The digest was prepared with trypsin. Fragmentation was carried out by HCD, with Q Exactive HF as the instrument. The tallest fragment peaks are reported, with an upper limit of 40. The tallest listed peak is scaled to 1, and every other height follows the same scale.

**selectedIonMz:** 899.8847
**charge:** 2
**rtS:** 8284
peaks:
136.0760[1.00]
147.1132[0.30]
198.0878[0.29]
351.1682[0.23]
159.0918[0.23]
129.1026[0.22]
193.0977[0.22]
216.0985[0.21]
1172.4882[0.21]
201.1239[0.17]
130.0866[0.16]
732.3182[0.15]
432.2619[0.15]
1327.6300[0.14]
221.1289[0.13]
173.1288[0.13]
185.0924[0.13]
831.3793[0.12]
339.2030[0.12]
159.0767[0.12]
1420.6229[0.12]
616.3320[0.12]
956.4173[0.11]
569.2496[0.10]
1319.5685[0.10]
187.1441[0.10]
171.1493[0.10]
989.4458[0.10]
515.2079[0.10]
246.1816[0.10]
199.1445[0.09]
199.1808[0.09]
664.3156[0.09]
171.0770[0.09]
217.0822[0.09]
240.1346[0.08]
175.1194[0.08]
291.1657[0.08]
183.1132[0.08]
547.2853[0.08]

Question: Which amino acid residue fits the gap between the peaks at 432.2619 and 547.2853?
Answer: The peaks are 115.0234 apart, matching aspartate (D) with residue mass 115.0269.

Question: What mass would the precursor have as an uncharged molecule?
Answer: Result 1797.755 Da; calc: (m/z − 1.00728) × 2.

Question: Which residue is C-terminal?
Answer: K = lysine.

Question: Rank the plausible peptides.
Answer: ASGYTFTDYN[Deamidated]MDWVK
Posterior probability: 90%
Other possibilities: n/a

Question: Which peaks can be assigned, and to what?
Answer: 129.1026 [y1-H2O], 130.0866 [y1-NH3], 136.0760 [Imm-Y], 147.1132 [y1], 159.0767 [b2], 159.0918 [Imm-W], 198.0878 [b3-H2O], 216.0985 [b3], 217.0822 [int(TD)], 246.1816 [y2], 432.2619 [y3], 547.2853 [y4], 956.4173 [y7], 1172.4882 [y9], 1319.5685 [y10], 1420.6229 [y11]